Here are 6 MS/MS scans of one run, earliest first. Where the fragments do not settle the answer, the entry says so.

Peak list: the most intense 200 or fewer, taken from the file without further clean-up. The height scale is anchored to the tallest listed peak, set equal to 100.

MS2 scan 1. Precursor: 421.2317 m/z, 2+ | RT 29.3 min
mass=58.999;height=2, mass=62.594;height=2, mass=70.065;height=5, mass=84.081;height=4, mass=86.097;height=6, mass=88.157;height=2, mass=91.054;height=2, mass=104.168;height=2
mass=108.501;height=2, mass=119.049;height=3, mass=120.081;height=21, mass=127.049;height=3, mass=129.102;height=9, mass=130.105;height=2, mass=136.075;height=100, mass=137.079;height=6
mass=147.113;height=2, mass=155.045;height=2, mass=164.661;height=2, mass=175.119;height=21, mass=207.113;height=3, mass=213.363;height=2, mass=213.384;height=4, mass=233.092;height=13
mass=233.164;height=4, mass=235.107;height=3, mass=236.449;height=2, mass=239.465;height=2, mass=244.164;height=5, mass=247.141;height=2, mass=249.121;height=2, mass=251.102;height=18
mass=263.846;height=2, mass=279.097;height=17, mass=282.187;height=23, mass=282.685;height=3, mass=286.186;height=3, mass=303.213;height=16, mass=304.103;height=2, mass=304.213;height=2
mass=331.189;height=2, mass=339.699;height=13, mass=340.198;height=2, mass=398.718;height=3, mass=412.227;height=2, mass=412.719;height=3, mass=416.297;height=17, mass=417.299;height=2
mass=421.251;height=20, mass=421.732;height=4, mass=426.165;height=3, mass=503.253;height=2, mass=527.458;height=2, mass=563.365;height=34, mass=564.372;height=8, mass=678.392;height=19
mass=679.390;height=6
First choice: unidentified

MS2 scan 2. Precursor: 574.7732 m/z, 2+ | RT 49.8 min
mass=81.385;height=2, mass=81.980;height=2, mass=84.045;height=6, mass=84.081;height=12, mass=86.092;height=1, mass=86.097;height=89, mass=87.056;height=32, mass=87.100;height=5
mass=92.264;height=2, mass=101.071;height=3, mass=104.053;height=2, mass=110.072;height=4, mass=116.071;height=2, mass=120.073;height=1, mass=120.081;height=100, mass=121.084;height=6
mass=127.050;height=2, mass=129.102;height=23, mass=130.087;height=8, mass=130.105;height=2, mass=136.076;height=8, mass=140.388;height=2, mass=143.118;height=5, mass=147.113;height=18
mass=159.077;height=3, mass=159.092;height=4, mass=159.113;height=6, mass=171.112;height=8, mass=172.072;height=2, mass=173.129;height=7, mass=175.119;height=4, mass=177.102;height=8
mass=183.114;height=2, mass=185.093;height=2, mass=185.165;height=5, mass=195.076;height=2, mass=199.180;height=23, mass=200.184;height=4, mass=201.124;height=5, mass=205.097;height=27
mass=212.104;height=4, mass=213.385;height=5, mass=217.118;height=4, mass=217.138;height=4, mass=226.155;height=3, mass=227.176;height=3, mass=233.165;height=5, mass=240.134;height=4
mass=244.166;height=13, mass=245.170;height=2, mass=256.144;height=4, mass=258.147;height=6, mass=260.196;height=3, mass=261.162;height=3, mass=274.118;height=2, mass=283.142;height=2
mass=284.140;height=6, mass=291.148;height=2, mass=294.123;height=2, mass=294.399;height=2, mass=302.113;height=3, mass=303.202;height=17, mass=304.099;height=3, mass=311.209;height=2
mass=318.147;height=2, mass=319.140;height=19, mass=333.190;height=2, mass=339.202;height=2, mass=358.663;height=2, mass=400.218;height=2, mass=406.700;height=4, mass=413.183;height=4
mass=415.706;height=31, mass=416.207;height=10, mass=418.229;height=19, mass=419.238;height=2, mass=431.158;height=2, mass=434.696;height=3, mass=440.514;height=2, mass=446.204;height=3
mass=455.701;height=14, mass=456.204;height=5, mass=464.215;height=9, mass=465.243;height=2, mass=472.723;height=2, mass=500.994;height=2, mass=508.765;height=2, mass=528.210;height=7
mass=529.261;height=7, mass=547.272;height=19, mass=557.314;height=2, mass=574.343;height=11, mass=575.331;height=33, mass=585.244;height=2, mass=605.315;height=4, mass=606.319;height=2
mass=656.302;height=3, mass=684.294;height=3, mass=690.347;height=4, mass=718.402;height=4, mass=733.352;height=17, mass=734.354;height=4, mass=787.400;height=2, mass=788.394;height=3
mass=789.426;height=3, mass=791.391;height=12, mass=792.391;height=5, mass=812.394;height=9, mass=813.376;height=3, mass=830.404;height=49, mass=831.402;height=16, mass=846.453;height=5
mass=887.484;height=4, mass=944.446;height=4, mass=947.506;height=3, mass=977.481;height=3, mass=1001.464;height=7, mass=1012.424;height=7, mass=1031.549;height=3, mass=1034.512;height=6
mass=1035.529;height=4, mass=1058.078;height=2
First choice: FGNPWEDGVK [almost certain]
Formula: C53H73N13O16 | Theoretical neutral mass: 1147.5298 Da
Labelled peaks: 84.05 [immonium E-H2O], 84.08 [immonium K-NH3], 87.06 [immonium N], 120.08 [immonium F], 121.08 [immonium F iso1], 129.10 [y1-H2O], 130.09 [y1-NH3], 130.11 [y1-H2O iso1], 147.11 [y1], 159.09 [immonium W], 172.07 [internal-GN], 177.10 [a2], 205.10 [b2], 212.10 [internal-NP], 256.14 [internal-PW-CO], 284.14 [internal-PW], 291.15 [a3], 302.11 [b3-NH3], 303.20 [y3], 319.14 [b3], 358.66 [y6-NH3(2+)], 400.22 [y4-H2O], 406.70 [y7-H2O(2+)], 413.18 [internal-PWE], 415.71 [y7(2+)], 416.21 [y7(2+) iso1], 418.23 [y4], 431.16 [internal-WED], 464.22 [y8-NH3(2+)], 472.72 [y8(2+)], 528.21 [internal-PWED], 529.26 [y5-H2O], 547.27 [y5], 585.24 [b5-NH3], 684.29 [internal-PWEDGV], 733.35 [y6], 734.35 [y6 iso1], 812.39 [y7-H2O], 813.38 [y7-NH3], 830.40 [y7], 831.40 [y7 iso1], 944.45 [y8], 1001.46 [y9]

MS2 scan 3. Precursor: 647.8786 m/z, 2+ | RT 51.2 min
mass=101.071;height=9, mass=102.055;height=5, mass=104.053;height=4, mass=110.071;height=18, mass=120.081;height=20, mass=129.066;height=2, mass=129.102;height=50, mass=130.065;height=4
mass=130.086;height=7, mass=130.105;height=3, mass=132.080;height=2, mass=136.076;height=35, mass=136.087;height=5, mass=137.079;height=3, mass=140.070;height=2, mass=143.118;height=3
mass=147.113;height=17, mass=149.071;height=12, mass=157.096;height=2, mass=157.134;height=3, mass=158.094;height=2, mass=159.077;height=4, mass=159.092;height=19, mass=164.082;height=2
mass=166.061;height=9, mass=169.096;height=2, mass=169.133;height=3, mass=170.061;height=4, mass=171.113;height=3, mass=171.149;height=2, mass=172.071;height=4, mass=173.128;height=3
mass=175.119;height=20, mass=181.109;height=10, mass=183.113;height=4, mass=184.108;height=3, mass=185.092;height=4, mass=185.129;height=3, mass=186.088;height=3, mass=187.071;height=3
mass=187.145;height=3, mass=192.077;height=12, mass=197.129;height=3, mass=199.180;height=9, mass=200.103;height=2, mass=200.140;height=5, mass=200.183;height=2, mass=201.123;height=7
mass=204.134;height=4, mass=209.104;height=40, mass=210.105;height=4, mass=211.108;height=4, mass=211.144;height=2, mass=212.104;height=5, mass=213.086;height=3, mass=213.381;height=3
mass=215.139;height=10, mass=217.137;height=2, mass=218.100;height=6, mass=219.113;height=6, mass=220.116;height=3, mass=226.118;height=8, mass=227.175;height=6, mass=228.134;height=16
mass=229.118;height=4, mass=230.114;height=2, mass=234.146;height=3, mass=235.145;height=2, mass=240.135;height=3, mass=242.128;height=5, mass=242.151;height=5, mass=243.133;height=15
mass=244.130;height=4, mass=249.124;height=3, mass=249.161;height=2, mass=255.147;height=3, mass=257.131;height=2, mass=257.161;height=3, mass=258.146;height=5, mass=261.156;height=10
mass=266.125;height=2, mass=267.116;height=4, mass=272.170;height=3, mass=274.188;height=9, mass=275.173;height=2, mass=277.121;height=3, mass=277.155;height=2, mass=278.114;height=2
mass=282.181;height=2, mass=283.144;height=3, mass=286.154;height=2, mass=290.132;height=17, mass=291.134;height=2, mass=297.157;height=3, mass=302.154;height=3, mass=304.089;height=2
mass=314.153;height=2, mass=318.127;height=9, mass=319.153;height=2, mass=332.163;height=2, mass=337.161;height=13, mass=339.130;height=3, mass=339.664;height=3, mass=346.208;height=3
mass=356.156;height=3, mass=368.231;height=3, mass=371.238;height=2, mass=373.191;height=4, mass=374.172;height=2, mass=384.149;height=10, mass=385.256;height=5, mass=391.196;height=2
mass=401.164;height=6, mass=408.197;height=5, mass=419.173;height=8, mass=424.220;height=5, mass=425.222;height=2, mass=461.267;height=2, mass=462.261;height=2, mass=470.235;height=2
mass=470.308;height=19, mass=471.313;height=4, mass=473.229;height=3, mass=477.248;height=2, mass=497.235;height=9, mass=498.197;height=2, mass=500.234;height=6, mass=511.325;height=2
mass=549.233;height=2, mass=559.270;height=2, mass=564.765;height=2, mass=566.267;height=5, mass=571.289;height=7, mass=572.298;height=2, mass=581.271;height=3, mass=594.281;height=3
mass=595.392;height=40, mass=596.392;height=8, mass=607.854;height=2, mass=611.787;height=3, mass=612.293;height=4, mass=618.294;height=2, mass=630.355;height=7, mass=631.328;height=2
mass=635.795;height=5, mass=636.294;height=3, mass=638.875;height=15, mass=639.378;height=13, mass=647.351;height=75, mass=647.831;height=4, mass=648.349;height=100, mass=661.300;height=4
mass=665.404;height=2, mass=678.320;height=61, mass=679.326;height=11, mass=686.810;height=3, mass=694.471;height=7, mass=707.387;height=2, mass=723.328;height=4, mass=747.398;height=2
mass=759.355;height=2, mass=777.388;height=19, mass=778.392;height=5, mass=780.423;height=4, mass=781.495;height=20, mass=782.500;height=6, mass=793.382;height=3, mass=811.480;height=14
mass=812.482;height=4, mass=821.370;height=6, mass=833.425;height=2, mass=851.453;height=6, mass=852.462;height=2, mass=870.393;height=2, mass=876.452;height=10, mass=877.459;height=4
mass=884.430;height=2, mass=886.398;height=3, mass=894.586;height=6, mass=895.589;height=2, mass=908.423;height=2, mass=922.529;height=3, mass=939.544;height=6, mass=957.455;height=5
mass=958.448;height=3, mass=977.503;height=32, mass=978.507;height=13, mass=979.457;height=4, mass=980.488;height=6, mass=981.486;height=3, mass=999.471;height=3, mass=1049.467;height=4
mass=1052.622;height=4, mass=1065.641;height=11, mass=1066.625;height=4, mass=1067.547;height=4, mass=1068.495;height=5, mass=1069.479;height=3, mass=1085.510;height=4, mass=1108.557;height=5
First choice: QTGNLSVPLPLR [highly likely]
Formula: C57H99N17O17 | Theoretical neutral mass: 1293.7405 Da
Labelled peaks: 101.07 [a1], 158.09 [y1-NH3], 175.12 [y1], 212.10 [b2-H2O], 213.09 [b2-NH3], 230.11 [b2], 368.23 [y3-NH3], 384.15 [b4-NH3], 385.26 [y3], 497.24 [b5-NH3], 595.39 [y5], 596.39 [y5 iso1], 638.88 [p-H2O(2+)], 639.38 [p-H2O(2+) iso1], 781.50 [y7], 782.50 [y7 iso1], 1065.64 [y10]
Apparently also in the isolation window: WMTVVPGGYER, charge 2, m/z 647.82; its peaks: 318.13 [b2], 419.17 [b3], 581.27 [y5], 678.32 [y6], 777.39 [y7], 876.45 [y8], 977.50 [y9]

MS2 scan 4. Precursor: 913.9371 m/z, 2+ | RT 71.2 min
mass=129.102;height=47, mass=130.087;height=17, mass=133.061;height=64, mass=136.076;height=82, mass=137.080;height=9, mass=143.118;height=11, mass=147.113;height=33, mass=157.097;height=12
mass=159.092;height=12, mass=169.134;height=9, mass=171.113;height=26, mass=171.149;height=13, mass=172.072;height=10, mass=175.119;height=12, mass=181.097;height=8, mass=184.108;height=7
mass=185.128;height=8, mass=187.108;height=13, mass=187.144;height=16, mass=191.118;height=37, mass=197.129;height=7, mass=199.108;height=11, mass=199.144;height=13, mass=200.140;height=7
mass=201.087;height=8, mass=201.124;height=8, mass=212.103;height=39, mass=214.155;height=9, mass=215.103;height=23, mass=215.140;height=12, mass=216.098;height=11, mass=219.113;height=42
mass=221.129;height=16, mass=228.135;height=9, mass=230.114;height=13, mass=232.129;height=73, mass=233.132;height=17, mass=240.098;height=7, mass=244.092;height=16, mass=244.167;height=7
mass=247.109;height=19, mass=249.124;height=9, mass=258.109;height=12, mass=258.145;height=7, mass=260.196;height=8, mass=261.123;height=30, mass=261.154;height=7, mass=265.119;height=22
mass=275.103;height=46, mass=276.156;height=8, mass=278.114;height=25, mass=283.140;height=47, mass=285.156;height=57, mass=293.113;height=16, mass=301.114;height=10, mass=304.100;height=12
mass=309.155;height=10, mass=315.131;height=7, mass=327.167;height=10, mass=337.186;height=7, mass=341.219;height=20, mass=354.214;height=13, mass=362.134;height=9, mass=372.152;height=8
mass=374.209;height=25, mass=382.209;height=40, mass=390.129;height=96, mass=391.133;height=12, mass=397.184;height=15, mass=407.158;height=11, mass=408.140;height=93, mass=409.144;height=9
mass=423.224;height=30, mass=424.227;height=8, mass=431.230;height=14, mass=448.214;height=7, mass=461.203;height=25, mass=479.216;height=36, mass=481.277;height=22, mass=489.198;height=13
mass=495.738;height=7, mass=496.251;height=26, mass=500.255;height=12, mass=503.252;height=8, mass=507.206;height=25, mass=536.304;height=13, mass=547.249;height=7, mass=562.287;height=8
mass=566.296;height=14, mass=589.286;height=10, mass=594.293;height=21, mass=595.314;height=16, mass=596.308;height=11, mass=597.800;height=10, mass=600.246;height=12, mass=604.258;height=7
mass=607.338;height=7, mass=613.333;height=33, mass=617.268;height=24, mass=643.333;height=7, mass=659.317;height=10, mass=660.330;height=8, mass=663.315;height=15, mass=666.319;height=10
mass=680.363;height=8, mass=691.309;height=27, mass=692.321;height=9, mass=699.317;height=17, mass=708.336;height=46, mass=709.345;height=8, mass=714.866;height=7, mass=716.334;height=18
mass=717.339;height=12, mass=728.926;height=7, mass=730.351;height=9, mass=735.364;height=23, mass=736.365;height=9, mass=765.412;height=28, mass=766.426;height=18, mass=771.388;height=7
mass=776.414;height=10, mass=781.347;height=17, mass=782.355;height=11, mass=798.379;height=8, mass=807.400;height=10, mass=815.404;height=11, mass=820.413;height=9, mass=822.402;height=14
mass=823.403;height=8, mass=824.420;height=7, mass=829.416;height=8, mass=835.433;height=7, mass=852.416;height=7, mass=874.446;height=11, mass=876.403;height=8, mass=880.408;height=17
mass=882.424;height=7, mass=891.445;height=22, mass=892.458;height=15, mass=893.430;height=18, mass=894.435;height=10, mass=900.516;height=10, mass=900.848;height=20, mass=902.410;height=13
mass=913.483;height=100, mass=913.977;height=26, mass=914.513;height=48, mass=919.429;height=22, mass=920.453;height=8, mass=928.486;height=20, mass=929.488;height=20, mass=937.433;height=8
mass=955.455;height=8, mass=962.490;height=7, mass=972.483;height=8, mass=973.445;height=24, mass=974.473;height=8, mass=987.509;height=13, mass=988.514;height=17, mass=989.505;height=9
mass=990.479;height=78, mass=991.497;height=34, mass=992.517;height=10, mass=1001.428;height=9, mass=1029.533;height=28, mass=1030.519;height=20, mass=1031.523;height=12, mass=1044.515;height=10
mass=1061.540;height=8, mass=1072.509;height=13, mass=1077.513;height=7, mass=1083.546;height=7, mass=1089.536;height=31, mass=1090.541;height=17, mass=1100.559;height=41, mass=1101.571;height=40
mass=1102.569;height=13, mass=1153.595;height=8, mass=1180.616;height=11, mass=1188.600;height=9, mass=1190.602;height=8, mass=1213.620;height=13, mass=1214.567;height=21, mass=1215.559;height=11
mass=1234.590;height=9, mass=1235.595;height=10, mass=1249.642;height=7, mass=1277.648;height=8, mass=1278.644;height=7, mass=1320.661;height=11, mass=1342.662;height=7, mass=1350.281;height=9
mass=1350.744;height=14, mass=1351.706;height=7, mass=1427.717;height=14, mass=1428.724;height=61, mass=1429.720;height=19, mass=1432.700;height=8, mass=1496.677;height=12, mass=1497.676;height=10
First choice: EYDVPYLGYNPNAVVN [highly likely]
Formula: C84H119N19O27 | Theoretical neutral mass: 1825.8523 Da
Labelled peaks: 133.06 [y1], 136.08 [immonium Y], 137.08 [immonium Y iso1], 215.10 [y2-NH3], 232.13 [y2], 233.13 [y2 iso1], 265.12 [a2], 275.10 [b2-H2O], 283.14 [internal-PNA], 285.16 [internal-NAV], 293.11 [b2], 374.21 [internal-PYL], 382.21 [internal-PNAV], 390.13 [b3-H2O], 391.13 [b3-H2O iso1], 397.18 [internal-NPNA], 408.14 [b3], 409.14 [b3 iso1], 431.23 [internal-PYLG], 479.22 [a4], 481.28 [internal-PNAVV], 489.20 [b4-H2O], 507.21 [b4], 594.29 [internal-PYLGY], 596.31 [y6-NH3], 604.26 [b5], 613.33 [y6], 708.34 [internal-PYLGYN], 709.35 [internal-PYLGYN iso1], 852.42 [a7], 880.41 [b7], 919.43 [b8-H2O], 937.43 [b8], 1320.66 [y12], 1496.68 [b13], 1497.68 [b13 iso1]

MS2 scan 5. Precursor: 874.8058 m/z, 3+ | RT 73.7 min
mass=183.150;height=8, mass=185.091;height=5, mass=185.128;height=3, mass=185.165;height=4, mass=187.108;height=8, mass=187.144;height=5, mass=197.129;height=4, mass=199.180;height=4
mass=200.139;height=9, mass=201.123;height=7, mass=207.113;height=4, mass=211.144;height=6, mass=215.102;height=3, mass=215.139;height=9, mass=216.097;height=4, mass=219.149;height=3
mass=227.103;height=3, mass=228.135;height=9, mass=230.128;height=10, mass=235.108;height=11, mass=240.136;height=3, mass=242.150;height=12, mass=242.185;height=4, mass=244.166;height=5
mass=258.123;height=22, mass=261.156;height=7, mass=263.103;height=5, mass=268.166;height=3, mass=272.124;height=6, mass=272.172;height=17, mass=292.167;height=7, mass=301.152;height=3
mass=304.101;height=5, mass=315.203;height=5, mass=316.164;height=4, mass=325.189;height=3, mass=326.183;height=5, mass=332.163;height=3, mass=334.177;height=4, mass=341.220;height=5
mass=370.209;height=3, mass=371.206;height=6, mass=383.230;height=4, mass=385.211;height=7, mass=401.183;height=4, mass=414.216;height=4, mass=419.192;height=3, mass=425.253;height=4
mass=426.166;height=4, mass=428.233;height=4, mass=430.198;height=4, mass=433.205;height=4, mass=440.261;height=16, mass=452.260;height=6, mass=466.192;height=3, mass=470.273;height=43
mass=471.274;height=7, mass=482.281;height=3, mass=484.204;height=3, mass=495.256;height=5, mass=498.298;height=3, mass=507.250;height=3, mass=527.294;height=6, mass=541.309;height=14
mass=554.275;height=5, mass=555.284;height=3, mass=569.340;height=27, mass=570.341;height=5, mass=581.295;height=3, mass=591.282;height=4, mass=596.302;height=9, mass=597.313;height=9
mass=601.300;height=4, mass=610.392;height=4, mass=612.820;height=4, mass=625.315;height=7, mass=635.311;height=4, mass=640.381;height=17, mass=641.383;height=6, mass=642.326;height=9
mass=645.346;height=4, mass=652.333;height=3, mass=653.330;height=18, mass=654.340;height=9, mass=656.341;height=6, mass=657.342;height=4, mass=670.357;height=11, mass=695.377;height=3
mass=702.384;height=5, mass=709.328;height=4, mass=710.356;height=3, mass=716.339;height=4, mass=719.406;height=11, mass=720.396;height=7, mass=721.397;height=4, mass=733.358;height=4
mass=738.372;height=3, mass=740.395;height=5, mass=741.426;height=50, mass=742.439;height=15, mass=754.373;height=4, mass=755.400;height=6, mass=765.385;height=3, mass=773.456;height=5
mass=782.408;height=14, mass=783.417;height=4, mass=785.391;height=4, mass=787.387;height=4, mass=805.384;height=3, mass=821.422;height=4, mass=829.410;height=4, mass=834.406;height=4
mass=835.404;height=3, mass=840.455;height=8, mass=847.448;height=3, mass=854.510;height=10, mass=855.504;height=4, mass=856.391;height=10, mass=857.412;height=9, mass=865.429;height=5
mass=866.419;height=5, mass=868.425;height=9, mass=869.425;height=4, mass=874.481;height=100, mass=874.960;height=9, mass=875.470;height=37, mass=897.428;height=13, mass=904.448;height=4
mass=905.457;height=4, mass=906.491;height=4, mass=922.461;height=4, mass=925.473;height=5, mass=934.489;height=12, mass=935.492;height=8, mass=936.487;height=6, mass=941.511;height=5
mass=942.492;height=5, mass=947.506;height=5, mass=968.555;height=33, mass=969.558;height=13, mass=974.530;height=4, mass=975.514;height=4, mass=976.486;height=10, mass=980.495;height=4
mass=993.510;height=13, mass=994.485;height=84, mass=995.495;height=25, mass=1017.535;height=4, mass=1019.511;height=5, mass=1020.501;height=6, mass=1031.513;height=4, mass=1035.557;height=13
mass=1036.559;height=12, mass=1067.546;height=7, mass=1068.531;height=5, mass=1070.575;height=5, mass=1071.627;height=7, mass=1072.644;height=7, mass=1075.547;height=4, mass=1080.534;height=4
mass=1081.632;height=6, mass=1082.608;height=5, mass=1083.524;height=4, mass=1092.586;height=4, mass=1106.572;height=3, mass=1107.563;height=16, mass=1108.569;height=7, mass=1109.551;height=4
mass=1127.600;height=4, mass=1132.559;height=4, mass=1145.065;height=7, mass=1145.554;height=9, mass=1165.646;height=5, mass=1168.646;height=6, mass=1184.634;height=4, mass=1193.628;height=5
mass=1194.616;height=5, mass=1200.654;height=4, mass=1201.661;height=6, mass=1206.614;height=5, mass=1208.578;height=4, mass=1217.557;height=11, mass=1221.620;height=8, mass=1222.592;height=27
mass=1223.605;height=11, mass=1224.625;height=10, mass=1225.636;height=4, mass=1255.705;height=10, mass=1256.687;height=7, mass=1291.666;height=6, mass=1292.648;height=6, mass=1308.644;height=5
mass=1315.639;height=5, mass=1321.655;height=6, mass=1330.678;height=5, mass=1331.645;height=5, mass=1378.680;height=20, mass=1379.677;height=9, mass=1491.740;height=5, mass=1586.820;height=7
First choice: none found

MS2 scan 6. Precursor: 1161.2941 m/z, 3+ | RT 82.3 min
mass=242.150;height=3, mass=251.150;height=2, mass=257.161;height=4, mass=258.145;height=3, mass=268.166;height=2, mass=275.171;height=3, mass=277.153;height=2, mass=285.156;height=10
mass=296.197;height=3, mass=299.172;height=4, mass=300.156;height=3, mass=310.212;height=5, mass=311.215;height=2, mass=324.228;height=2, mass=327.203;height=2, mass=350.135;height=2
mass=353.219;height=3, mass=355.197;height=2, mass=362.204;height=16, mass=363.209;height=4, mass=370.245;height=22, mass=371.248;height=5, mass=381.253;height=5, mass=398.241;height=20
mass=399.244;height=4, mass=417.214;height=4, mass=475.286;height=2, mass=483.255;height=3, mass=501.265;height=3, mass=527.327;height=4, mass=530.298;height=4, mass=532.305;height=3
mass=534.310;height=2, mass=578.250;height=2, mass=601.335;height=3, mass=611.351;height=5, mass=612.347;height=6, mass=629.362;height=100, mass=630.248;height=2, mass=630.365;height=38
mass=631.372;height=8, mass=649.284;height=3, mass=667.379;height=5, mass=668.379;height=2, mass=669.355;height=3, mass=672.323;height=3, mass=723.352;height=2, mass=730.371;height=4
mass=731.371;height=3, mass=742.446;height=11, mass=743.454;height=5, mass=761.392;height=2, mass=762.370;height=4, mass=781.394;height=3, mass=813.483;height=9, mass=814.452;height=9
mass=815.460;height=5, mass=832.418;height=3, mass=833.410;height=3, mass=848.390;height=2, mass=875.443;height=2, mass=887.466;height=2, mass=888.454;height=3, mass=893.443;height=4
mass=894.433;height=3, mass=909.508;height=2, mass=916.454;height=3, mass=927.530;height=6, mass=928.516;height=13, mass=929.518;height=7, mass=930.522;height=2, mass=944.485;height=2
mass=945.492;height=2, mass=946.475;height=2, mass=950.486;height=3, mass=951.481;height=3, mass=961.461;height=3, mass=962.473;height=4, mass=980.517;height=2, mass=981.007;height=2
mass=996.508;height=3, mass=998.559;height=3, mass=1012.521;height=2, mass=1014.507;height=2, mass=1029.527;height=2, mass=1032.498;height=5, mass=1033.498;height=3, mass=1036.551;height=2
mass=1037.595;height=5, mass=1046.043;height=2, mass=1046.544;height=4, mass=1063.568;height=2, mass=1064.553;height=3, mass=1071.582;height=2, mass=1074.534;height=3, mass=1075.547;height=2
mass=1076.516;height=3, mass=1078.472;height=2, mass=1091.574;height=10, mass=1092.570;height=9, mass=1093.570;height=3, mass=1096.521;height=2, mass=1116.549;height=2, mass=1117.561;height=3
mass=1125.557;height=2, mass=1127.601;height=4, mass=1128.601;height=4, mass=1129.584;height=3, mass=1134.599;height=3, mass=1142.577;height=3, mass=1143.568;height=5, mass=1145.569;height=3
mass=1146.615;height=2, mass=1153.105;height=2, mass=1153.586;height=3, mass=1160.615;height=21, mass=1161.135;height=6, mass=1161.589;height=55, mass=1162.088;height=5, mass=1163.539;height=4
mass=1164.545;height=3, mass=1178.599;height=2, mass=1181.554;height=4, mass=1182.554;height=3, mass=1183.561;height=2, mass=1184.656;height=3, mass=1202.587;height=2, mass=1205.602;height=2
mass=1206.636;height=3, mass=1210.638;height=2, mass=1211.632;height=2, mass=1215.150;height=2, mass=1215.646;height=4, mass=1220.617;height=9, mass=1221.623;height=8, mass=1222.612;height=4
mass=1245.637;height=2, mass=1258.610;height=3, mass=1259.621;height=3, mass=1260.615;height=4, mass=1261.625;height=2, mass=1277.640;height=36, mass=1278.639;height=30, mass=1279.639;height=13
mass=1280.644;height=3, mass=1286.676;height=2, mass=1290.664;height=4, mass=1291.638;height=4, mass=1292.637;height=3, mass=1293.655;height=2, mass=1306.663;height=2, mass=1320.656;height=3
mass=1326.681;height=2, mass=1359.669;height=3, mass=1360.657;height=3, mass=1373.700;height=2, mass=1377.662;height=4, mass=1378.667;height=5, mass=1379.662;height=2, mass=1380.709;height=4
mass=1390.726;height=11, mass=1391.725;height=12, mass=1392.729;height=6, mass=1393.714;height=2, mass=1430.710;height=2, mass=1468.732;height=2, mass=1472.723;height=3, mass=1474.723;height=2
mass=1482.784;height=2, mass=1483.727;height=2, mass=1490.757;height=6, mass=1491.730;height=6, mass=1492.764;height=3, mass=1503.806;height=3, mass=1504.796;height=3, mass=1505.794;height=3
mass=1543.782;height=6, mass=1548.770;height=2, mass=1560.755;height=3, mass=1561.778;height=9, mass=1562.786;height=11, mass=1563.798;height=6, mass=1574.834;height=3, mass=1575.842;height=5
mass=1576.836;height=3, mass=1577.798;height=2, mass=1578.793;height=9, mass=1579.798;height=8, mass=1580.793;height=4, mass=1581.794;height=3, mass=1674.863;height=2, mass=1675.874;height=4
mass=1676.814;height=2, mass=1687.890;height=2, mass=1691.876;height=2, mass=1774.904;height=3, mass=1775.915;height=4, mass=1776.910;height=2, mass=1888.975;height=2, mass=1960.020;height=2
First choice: no peptide assigned

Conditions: The origin of the sample is Maribacter sp. MAR_2009_72. Conditions of this sample: strain: MAR_2009_72 (DSM 29384); material: cells; medium: HaHa_100V with 0.3 g/L casamino acids; treatment: galactose; dose: 2 g/L; time: harvest at OD600 0.25. Digestion protease: trypsin. Note that the data were acquired on Q Exactive HF with HCD fragmentation.